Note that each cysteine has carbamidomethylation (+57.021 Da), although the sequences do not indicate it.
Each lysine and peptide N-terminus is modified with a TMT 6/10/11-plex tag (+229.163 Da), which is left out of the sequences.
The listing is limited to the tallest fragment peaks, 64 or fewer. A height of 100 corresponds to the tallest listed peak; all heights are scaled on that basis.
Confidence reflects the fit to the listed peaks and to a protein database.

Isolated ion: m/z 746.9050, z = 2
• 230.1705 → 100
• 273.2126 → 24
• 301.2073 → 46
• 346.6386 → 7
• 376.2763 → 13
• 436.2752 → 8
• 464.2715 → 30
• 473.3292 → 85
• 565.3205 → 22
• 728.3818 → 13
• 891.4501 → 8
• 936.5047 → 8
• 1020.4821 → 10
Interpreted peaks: 376.2763 is y1 +K; 473.3292 is y2 +P; 301.2073 is b1 +A; 464.2715 is b2 +Y; 565.3205 is b3 +T; 728.3818 is b4 +Y; 891.4501 is b5 +Y; 1020.4821 is b6 +E; 273.2126 is a1; 436.2752 is a2; 230.1705 is whole tag
Top candidate: AYTYYEPK
Reliability: 0.99
Chemical formula: C66[13C]8H107N11[15N]2O19
Precursor error: -4.1 ppm
Cleavages seen: 7 of 7
Source protein: Aspartate aminotransferase, mitochondrial (got2a, Q7SYK7)

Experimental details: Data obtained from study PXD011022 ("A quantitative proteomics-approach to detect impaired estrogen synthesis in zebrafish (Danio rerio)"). The sample originates from Danio rerio. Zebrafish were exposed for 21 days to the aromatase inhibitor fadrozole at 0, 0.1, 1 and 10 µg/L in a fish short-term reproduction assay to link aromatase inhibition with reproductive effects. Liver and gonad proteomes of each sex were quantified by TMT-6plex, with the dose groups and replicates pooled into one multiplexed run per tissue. Experimental condition: material: liver; time: 21 days exposure. Proteolysis: trypsin. The instrument in this experiment was Q Exactive.